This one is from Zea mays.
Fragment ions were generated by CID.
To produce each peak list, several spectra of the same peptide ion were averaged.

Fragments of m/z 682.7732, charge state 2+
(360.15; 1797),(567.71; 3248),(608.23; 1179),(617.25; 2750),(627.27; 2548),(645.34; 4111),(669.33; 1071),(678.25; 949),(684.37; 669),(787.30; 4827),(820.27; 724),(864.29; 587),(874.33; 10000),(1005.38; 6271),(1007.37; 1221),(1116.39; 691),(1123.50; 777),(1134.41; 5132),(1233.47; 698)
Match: MVEMSC(+57.02)AEHDR - 99%
Modified residues: carbamidomethylation on C6
Share of listed intensity explained: 79%
Cleavages seen: 6 of 10
Matched peaks: 360.15 is b_3, 567.71 is y_9++, 608.23 is y_10-H2O++, 617.25 is y_10++, 627.27 is y_5, 787.30 is y_6, 874.33 is y_7, 1005.38 is y_8, 1116.39 is y_9-H2O, 1134.41 is y_9, 1233.47 is y_10